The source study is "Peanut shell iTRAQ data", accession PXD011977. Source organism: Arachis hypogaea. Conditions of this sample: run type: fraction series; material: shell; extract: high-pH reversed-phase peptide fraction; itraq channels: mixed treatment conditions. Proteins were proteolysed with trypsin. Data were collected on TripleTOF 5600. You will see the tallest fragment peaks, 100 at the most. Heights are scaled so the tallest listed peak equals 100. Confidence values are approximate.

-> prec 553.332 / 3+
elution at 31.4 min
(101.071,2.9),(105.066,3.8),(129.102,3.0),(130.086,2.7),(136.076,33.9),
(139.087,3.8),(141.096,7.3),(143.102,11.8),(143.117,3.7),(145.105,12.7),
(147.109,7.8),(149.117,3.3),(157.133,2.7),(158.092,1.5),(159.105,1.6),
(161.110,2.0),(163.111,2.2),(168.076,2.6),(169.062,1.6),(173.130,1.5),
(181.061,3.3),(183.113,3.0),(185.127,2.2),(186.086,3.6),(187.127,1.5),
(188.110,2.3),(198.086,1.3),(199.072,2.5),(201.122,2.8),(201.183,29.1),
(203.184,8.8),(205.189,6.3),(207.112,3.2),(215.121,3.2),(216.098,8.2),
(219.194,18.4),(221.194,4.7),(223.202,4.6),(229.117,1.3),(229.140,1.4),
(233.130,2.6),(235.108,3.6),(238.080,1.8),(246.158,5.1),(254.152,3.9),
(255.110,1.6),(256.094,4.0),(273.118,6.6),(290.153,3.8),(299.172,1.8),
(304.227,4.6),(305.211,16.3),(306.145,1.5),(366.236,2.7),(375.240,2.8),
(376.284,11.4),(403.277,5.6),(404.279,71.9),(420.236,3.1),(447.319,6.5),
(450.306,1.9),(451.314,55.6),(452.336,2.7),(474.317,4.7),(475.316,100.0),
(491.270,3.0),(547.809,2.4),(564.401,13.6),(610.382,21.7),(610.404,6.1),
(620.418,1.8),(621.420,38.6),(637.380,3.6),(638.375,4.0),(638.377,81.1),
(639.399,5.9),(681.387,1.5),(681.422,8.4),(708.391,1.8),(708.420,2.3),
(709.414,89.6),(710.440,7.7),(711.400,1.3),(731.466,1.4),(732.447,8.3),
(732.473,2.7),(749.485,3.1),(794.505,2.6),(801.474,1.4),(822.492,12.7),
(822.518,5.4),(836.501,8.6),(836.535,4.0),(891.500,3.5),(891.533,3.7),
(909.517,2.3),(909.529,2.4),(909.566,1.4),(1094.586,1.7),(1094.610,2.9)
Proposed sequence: [iTRAQ8plex]-VAYALSQGLK[iTRAQ8plex]
How sure: firm, 99%
Modified residues: an iTRAQ 8-plex tag on the N-terminus and an iTRAQ 8-plex tag on K10
Chemical formula: C62[13C]14H128N18[15N]2O20
Bond coverage: 9 of 9
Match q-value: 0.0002
Interpreted peaks:
451.314 y1 +K[iTRAQ8plex]
564.401 y2 +L
621.420 y3 +G
749.485 y4 +Q
375.240 y4^2
836.501 y5 +S
404.279 b1 +[iTRAQ8plex]-V
475.316 b2 +A
638.377 b3 +Y
709.414 b4 +A
822.492 b5 +L
909.529 b6 +S
1094.610 b8 +QG
731.466 y4-H2O
732.447 y4-NH3
376.284 a1
447.319 a2
610.382 a3
681.422 a4
794.505 a5
157.133 internal AL-CO
158.092 internal QG-CO
173.130 internal LS-CO
183.113 internal LS-H2O
185.127 internal AL
186.086 internal QG
198.086 internal SQ-H2O
201.122 internal LS
207.112 internal AY-CO
216.098 internal SQ
235.108 internal AY
255.110 internal SQG-H2O
273.118 internal SQG
299.172 internal QGL
306.145 internal AYA
101.071 immonium Q
136.076 immonium Y
305.211 tag ion